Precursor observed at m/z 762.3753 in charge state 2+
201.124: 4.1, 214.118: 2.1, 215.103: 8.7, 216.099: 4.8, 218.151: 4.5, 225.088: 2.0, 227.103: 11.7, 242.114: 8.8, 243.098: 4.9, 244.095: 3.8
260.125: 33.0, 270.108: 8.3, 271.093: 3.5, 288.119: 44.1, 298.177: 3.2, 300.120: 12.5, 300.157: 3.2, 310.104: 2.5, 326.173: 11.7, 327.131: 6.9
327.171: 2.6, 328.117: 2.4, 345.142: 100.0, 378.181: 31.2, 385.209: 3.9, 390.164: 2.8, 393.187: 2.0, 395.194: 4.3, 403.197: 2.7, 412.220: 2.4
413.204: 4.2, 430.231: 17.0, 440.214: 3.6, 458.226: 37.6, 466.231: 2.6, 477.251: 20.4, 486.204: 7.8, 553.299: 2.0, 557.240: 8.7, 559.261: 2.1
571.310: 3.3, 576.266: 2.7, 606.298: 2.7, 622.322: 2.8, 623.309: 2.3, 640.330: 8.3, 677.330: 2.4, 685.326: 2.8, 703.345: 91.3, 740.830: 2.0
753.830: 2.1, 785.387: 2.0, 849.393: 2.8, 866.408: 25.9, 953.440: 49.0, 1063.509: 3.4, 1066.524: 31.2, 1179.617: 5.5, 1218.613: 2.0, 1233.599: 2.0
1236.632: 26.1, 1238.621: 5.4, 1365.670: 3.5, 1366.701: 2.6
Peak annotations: 218.151 -> y2, 378.181 -> y3, 477.251 -> y4, 606.298 -> y5, 703.345 -> y6, 866.408 -> y7, 953.440 -> y8, 1066.524 -> y9, 1179.617 -> y10, 1236.632 -> y11, 1365.670 -> y12, 288.119 -> b2, 345.142 -> b3, 458.226 -> b4, 571.310 -> b5, 201.124 -> y2-NH3, 1218.613 -> y11-H2O, 270.108 -> b2-H2O, 327.131 -> b3-H2O, 440.214 -> b4-H2O, 553.299 -> b5-H2O, 640.330 -> b6-H2O, 260.125 -> a2, 430.231 -> a4, 227.103 -> internal PE, 300.157 -> internal EGL, 326.173 -> internal PEV, 390.164 -> internal YPE, 486.204 -> internal PEVC[Carbamidomethyl], 557.240 -> internal PEVC[Carbamidomethyl]A
Top candidate: [Carbamidomethyl]-TEGLLSYPEVC[Carbamidomethyl]AK
Assignment confidence: possible, 55%
Could also be: TE[Carbamidomethyl]GLLSYPEVC[Carbamidomethyl]AK (unlikely, 30%)
Neutral mass: 1522.736 Da

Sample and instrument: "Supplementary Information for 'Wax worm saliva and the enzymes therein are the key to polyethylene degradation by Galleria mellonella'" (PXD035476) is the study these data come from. The sample originates from Galleria mellonella. The sample: material: saliva; time: larva; medium: beeswax. The proteins had been digested by trypsin. Spectra were acquired on Q Exactive HF.